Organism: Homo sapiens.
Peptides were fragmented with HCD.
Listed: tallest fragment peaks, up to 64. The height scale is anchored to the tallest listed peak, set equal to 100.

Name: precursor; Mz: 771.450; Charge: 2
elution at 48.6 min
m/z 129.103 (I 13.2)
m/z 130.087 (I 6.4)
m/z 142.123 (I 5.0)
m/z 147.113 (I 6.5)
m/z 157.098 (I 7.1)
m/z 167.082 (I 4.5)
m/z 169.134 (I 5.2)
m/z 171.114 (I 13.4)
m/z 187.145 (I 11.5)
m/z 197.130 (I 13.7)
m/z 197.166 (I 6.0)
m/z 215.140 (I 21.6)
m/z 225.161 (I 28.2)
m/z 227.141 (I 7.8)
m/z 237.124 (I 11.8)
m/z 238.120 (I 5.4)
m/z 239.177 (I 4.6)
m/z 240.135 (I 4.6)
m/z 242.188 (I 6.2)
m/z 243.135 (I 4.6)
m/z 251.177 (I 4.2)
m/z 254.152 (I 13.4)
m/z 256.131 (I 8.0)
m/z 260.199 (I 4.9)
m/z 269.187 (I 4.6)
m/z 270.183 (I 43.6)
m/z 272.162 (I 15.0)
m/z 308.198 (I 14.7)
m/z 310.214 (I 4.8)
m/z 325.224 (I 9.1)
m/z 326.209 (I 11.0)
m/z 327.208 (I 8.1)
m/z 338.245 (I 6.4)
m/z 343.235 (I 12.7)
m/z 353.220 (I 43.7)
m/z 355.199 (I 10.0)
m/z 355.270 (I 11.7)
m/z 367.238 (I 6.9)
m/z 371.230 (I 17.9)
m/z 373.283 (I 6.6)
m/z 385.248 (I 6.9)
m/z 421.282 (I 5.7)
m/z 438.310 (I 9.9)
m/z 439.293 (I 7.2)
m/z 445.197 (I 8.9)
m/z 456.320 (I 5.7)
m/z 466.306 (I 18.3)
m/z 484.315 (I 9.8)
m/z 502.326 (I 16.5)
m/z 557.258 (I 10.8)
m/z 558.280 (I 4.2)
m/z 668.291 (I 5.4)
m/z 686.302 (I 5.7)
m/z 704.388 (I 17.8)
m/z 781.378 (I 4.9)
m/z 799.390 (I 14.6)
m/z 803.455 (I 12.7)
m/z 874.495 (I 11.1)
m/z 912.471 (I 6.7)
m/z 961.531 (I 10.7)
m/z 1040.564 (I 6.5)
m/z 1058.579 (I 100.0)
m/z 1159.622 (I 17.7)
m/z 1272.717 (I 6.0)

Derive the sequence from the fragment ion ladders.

The precursor ion (m/z 771.450, charge 2+) has a neutral mass of 1540.885 Da.

y ladder, starting at 19.018 for water plus a proton, read from the C-terminus:
y1 147.113: +128.095 = K
y2 260.199: +113.086 = L/I
y3 373.283: +113.084 = L/I
y4 502.326: +129.043 = E
y6 704.388: +202.062 = a mass that would fit A + M, or D + S
y7 803.455: +99.067 = V
y8 874.495: +71.040 = A
y9 961.531: +87.036 = S
y10 1058.579: +97.048 = P
y11 1159.622: +101.043 = T
y12 1272.717: +113.095 = L/I
Delta (MH+ - last y): 269.18 = a mass that would fit L/I + R

b series read N-terminus first; origin at a proton (1.007):
b2 171.114: +170.107 = a mass that would fit A + V, or G + L/I
b3 270.183: +99.069 = V
b5 484.315: +214.132 = a mass that would fit L/I + T
b 1040.564: +556.249 = a gap (residues unknown)

Result: [170.107 Da]VLTPSAV[202.062 Da]ELLK, incomplete where a mass is shown. L stands for leucine or isoleucine, which have the same mass.

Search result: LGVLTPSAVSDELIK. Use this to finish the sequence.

Gap 170.107 -> LG (170.106)
Gap 202.062 -> SD (202.059)
Total: 1540.871 Da calculated, 1540.885 Da from the precursor.

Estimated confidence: very strong
Peak labels: 129.103 -> y1-H2O | 130.087 -> y1-NH3 | 147.113 -> y1 | 157.098 -> internal GV | 171.114 -> b2 | 187.145 -> internal LT-CO | 197.130 -> internal LT-H2O | 215.140 -> internal LT | 238.120 -> internal PSA-H2O | 242.188 -> a3 | 243.135 -> internal EL | 256.131 -> internal PSA | 260.199 -> y2 | 270.183 -> b3 | 355.199 -> internal PSAV | 355.270 -> y3-H2O | 371.230 -> internal GVLT | 373.283 -> y3 | 445.197 -> internal SDEL | 456.320 -> a5 | 466.306 -> b5-H2O | 484.315 -> b5 | 502.326 -> y4 | 557.258 -> internal PSAVSD | 704.388 -> y6 | 803.455 -> y7 | 874.495 -> y8 | 961.531 -> y9 | 1040.564 -> b11 | 1058.579 -> y10 | 1159.622 -> y11 | 1272.717 -> y12